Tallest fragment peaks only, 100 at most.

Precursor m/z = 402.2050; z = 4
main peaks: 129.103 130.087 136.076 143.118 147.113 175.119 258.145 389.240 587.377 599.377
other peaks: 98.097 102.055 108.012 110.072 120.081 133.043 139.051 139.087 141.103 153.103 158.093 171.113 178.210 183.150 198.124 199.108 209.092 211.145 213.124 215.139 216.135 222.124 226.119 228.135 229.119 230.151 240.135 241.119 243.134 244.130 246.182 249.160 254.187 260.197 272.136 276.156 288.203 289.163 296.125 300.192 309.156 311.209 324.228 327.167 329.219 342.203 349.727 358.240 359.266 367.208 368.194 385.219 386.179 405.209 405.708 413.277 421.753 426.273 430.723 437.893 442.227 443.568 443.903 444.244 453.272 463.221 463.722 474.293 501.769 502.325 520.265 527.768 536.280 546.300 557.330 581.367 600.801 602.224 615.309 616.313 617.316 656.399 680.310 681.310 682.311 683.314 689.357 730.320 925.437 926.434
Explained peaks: imm E (102.055), imm F (120.081), y1-H2O (129.103), y1-NH3 (130.087), y1 (147.113), b3^2+ (158.093), a2 (230.151), b2-H2O (240.135), b2-NH3 (241.119), b2 (258.145), y2 (276.156), b4-H2O (368.194), y3 (389.240), y7^2+ (463.722), y4 (502.325), int(KT[Phospho]IL) (536.280), y5 (683.314), b12^2+ (730.320), y7 (926.434)
Potential peptides:
1. KEGAFFN[Deamidated]KT[Phospho]ILEK: tentative, 55%
2. KEGAFFNKT[Phospho]ILEK with an M+1 precursor: tentative, 40%
A deamidated peptide is hard to tell from a heavier isotope of the unmodified one.
Observed mass: 1604.791 Da

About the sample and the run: Material from Borreliella burgdorferi was analysed. Sample conditions: run type: fraction series; strain: B31-5A4; extract: total proteome, high pH reversed-phase fractionation; fraction: fraction 9.